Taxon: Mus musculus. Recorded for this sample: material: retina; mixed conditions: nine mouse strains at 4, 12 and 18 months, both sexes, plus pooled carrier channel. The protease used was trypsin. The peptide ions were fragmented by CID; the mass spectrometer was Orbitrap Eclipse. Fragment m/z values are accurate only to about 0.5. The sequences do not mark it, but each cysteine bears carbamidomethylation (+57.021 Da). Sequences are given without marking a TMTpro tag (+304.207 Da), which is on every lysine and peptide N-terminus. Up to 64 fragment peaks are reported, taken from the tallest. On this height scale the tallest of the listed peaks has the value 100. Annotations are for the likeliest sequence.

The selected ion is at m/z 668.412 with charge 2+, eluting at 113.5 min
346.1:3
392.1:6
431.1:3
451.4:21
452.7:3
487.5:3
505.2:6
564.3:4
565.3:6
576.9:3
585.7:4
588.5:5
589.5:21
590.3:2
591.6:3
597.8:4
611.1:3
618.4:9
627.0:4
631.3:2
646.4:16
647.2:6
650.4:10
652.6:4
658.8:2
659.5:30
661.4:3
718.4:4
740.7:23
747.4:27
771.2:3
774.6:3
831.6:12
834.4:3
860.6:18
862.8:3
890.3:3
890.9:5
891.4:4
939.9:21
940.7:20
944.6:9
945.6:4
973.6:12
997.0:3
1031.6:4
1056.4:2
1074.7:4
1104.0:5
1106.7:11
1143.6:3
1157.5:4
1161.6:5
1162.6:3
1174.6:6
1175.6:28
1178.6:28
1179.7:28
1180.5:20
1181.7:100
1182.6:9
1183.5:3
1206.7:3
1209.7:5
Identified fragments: 392.1 b1, 505.2 b2, 589.5 y5, 618.4 b3, 659.5 p-H2O^2, 718.4 y6, 747.4 b4, 831.6 y7, 860.6 b5, 944.6 y8, 945.6 y8 M+1, 973.6 b6, 1074.7 b7, 1143.6 b8-H2O, 1161.6 b8, 1162.6 b8 M+1
Leading candidate: SILELITSR
Confidence: confident
Monoisotopic mass: 1334.8094 Da | Matched intensity: 27% | Bond coverage: 8 of 8 | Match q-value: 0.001 | Measured neutral mass: 1334.809 Da | Termini: one end was not made by the enzyme | Stretches of unproven order: none